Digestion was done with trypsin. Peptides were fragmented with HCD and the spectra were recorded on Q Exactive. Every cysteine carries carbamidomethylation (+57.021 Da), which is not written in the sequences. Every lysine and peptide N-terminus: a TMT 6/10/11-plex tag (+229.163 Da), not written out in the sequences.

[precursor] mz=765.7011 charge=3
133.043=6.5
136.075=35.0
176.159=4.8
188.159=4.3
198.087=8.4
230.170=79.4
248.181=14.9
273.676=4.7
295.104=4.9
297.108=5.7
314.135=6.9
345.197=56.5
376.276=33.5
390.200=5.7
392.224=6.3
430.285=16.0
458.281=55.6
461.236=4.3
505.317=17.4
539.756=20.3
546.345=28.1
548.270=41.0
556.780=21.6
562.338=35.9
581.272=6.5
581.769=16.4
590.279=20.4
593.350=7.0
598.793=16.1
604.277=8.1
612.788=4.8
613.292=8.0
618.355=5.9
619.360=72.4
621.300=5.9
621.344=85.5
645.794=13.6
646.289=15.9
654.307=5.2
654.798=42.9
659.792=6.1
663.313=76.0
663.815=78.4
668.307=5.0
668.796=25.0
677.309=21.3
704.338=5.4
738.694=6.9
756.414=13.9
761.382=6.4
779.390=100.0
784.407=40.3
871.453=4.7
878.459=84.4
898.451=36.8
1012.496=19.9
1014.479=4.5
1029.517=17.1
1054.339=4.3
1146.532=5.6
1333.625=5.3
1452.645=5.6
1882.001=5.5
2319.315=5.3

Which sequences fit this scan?
DIYYNNM[Oxidation]EEVCGGEK - strong, 90%

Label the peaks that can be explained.
376.28 = y1, 505.32 = y2, 562.34 = y3, 619.36 = y4, 779.39 = y5, 390.20 = y5^2, 878.46 = y6, 345.20 = b1, 458.28 = b2, 621.34 = b3, 784.41 = b4, 898.45 = b5, 1012.50 = b6, 761.38 = y5-18, 1333.63 = y10-64, 430.29 = a2, 593.35 = a3, 756.41 = a4, 133.04 = Imm-C(cam), 136.08 = Imm-Y, 230.17 = tag ion